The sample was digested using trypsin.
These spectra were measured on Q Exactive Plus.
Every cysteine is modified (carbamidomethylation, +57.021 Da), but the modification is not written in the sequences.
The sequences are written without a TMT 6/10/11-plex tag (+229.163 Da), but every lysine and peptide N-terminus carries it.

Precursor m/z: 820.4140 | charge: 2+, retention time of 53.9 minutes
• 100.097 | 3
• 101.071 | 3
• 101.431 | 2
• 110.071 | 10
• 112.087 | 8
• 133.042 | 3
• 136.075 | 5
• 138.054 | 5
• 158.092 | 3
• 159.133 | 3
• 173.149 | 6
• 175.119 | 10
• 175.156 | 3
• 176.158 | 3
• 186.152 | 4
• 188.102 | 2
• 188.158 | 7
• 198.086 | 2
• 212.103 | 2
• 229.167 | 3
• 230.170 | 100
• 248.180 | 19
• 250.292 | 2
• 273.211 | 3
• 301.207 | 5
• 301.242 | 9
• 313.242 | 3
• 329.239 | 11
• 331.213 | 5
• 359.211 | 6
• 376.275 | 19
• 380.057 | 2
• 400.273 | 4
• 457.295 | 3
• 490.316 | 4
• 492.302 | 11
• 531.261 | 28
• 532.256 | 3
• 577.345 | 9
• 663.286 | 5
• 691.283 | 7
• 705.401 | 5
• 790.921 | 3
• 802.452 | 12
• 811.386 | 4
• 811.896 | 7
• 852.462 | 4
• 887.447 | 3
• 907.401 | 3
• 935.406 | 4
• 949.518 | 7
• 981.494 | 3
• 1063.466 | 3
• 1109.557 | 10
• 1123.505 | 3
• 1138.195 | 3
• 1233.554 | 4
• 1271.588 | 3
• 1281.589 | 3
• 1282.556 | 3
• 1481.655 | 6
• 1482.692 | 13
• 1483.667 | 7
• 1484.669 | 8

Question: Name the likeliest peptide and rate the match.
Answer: EGDCPFQSNK
Assignment confidence: 0.99

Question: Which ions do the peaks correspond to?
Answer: {"230.170": "cleaved tag", "531.261": "b3", "376.275": "y1", "1109.557": "y7", "577.345": "y3", "691.283": "b4", "949.518": "y6", "811.896": "precursor-17^2", "359.211": "b1", "331.213": "a1", "705.401": "y4", "811.386": "precursor-18^2", "852.462": "y5", "490.316": "y2", "935.406": "b6", "133.042": "imm(C(cam))", "1281.589": "y9", "1063.466": "b7", "101.071": "imm(Q)"}

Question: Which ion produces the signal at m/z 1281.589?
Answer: Peak at m/z 1281.589, assigned y9: the last 9 residues (GDCPFQSNK), charge 1+.

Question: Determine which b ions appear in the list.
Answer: b1, b3, b4, b6 and b7.